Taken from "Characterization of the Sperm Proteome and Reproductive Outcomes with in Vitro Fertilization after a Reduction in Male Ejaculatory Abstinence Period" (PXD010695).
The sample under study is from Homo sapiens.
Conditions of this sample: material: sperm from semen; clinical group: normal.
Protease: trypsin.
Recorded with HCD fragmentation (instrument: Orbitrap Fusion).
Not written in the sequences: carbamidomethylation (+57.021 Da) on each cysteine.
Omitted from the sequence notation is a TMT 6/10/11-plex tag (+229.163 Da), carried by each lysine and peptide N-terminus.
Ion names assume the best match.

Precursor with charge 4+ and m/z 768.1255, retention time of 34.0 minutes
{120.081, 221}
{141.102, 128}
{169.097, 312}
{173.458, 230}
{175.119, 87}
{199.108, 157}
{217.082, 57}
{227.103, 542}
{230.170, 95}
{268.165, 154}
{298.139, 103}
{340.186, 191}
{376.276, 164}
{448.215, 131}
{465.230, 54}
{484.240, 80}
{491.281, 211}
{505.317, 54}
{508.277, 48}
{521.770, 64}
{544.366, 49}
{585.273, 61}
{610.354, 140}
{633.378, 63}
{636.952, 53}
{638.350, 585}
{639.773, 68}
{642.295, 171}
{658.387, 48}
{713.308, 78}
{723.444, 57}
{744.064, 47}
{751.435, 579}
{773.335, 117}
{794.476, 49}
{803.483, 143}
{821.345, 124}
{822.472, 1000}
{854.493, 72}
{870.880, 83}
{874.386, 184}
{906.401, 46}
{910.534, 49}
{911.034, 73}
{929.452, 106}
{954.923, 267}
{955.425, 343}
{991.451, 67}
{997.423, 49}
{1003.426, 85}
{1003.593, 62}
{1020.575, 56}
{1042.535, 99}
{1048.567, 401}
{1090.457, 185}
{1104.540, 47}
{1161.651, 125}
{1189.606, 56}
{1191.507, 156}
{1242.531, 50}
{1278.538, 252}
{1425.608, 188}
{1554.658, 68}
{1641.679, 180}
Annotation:
120.081,imm F
141.102,internal-AP-CO
169.097,internal-AP
175.119,y(1)
199.108,internal-PE-CO
217.082,internal-SE
227.103,internal-PE
230.170,tag ion
268.165,internal-PAV
298.139,internal-APE
340.186,internal-PEL
448.215,y(4)
484.240,internal-PAVSE
491.281,b(2)
508.277,internal-PELPA
585.273,y(5)
610.354,a(3)
636.952,y(18)+++
638.350,b(3)
639.773,y(12)++
642.295,y(6)
713.308,y(13)++
723.444,a(4)
751.435,b(4)
773.335,y(7)
794.476,a(5)
821.345,y(15)++
822.472,b(5)
870.880,y(16)++
874.386,y(8)
906.401,y(17)++
954.923,y(18)++
955.425,y(18)++ iso1
1003.426,y(9)
1020.575,a(7)
1048.567,b(7)
1090.457,y(10)
1161.651,b(8)
1191.507,y(11)
1278.538,y(12)
1425.608,y(13)
1554.658,y(14)
1641.679,y(15)
Call: FNFLAPELPAVSEFSTSETMGHSADR
Chance of being right: 0.99
PTMs: only the fixed ones | Formula: C133[13C]4H206N33[15N]O44S | Share of listed intensity explained: 83% | Bond coverage: 21 of 25 | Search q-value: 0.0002 | Organism: Homo sapiens | Residues whose order the peaks leave open: F1-N2, P6-E7, S23-D25